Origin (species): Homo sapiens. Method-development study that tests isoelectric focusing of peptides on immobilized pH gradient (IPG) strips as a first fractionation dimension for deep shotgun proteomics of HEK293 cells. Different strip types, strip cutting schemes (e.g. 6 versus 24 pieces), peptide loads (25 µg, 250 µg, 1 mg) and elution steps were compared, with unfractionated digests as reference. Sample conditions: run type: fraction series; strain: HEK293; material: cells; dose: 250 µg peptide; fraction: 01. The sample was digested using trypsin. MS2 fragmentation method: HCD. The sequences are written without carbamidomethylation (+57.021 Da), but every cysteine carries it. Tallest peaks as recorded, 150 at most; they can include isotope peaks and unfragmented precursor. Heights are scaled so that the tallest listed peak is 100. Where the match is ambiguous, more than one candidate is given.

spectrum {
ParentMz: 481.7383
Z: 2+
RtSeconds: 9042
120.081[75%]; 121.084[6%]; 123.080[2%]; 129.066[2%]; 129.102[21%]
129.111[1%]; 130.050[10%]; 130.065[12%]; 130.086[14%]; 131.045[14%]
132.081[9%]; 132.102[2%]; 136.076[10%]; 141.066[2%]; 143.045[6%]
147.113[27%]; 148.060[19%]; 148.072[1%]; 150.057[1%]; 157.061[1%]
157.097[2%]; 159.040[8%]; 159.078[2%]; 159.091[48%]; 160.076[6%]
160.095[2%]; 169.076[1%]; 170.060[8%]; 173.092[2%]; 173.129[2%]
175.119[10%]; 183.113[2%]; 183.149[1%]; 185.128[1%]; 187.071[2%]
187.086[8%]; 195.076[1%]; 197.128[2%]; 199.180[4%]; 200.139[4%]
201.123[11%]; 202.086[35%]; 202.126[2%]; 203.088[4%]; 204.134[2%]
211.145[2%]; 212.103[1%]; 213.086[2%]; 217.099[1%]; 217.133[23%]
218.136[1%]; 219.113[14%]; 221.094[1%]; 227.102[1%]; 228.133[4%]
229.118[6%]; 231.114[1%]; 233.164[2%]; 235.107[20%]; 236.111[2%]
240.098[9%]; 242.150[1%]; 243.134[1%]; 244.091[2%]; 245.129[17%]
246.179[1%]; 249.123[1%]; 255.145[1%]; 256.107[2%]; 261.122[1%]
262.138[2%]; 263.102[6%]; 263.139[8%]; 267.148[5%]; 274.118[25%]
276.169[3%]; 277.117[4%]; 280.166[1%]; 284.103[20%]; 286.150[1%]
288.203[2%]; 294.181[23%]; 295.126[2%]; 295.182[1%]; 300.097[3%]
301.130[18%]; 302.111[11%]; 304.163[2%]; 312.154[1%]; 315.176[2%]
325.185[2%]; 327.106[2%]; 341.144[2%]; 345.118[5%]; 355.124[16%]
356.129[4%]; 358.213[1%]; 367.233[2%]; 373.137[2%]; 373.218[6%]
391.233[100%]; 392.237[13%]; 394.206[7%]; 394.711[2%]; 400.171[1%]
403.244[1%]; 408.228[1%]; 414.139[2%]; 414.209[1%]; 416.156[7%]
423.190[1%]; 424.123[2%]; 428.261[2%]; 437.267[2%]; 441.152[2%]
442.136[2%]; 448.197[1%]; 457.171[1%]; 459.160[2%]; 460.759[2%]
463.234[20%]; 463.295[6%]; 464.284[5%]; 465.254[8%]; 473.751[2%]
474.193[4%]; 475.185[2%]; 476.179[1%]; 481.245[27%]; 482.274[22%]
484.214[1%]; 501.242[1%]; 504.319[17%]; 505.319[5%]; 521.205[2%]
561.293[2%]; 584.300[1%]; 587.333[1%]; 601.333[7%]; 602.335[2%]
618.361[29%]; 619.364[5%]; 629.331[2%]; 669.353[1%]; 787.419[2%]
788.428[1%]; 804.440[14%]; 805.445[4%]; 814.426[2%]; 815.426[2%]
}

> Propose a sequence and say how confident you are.
1) (carb)-DWNIPFK: 99%

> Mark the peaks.
m/z 120.081: F immonium
m/z 121.084: F immonium+i
m/z 129.102: y1-18
m/z 130.086: y1-17
m/z 131.045: a1
m/z 147.113: y1
m/z 159.040: b1
m/z 159.091: W immonium
m/z 160.095: W immonium+i
m/z 183.149: internal IP-28
m/z 200.139: internal NI-28
m/z 211.145: internal IP
m/z 217.133: internal PF-28
m/z 218.136: internal PF-28+i
m/z 228.133: internal NI
m/z 245.129: internal PF
m/z 276.169: y2-18
m/z 294.181: y2
m/z 295.182: y2+i
m/z 301.130: internal WN
m/z 325.185: internal NIP
m/z 327.106: b2-18
m/z 345.118: b2
m/z 358.213: internal IPF
m/z 391.233: y3
m/z 392.237: y3+i
m/z 394.206: y6-17^2
m/z 394.711: y6-17^2+i
m/z 441.152: b3-18
m/z 442.136: b3-17
m/z 459.160: b3
m/z 504.319: y4
m/z 505.319: y4+i
m/z 601.333: y5-17
m/z 602.335: y5-17+i
m/z 618.361: y5
m/z 619.364: y5+i
m/z 787.419: y6-17
m/z 788.428: y6-17+i
m/z 804.440: y6
m/z 805.445: y6+i

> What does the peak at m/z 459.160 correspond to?
Assignment for m/z 459.160: b3, i.e. the first 3 residues (DWN), charge 1+.

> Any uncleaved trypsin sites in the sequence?
None present.